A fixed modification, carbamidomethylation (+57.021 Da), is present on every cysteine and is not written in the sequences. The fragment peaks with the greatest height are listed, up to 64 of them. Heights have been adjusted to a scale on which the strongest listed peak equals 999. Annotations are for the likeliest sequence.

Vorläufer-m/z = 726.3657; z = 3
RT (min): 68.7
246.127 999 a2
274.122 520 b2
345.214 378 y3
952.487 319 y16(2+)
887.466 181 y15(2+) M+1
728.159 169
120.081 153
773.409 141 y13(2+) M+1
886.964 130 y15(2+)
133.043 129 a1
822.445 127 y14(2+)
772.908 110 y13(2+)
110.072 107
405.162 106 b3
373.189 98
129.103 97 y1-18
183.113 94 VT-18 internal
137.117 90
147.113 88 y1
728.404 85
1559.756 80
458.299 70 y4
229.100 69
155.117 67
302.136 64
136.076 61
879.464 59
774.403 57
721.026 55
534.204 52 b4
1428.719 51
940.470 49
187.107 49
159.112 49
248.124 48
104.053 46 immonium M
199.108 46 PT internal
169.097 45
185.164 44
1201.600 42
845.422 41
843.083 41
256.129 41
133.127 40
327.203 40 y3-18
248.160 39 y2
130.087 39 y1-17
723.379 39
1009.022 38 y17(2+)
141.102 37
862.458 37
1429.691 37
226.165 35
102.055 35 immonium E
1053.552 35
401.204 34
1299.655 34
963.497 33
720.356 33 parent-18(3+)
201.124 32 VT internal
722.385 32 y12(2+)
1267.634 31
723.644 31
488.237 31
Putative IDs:
* CLMEVTVDRNCLEVLPTK	almost certain
Molecular formula: C91H157N25O30S3 | Error: +2.9 ppm | Matched intensity: 64% | Backbone bonds with an ion: 10 of 17 | Source protein: E3 ubiquitin-protein ligase UBR5 (UBR5, O95071) | Order taken from the database: V7-V14

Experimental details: organism=Homo sapiens. Experimental condition: extract: whole proteome; method: triplex SILAC (light/medium/heavy), basic reversed-phase fractionation, Q Exactive; silac mix: light DMSO, medium lenalidomide 1 uM, heavy lenalidomide 10 uM; fraction: 10. The digest was prepared with trypsin. The experiment used HCD for fragmentation.